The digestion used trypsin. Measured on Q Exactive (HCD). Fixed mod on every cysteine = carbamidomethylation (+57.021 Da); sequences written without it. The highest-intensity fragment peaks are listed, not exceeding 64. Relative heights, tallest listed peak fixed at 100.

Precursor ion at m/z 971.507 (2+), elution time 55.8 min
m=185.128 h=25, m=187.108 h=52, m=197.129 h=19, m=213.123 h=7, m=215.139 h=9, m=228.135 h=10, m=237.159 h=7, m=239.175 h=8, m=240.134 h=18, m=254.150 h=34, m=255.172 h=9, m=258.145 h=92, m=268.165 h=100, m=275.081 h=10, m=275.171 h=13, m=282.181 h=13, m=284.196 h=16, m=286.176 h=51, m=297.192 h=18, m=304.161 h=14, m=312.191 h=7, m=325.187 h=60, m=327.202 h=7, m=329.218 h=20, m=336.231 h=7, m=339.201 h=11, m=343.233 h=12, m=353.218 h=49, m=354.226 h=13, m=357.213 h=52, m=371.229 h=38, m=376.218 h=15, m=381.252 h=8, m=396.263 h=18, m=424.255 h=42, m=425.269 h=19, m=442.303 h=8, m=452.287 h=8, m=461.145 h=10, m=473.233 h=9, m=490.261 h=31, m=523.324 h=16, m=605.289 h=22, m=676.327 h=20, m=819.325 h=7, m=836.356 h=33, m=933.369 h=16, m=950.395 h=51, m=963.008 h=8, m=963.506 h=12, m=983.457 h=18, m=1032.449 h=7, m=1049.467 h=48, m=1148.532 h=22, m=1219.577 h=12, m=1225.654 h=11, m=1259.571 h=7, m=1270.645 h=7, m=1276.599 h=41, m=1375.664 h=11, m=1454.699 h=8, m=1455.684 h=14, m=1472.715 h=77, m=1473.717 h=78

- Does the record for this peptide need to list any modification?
  Nope.

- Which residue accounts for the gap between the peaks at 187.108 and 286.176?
  It works out to 99.068, which fits valine (V) (residue mass 99.068).

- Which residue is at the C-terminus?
  Lysine, K.

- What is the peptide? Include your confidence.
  {"VSVALPVGAVVNCADNTGAK": "almost certain"}

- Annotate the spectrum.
  185.128 is int(AL) | 187.108 is b2 | 197.129 is int(PV) | 228.135 is int(VGA) | 254.150 is int(PVG) | 258.145 is y3-NH3 | 268.165 is b3-H2O | 275.081 is int(NC) | 275.171 is y3 | 282.181 is int(ALP) | 284.196 is int(VAL) | 286.176 is b3 | 325.187 is int(PVGA) | 327.202 is int(VGAV) | 329.218 is a4 | 339.201 is b4-H2O | 357.213 is b4 | 371.229 is int(SVAL) | 376.218 is y4 | 381.252 is int(VALP) | 424.255 is int(PVGAV) | 452.287 is b5-H2O | 461.145 is int(NCAD) | 473.233 is y5-NH3 | 490.261 is y5 | 523.324 is int(PVGAVV) | 605.289 is y6 | 676.327 is y7 | 819.325 is y8-NH3 | 836.356 is y8 | 933.369 is y9-NH3 | 950.395 is y9 | 1032.449 is y10-NH3 | 1049.467 is y10 | 1148.532 is y11 | 1219.577 is y12 | 1259.571 is y13-NH3 | 1276.599 is y13 | 1375.664 is y14 | 1454.699 is y15-H2O | 1455.684 is y15-NH3 | 1472.715 is y15 | 1473.717 is y15 isotope

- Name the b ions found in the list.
  b2, b3 and b4.

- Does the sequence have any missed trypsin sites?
  No.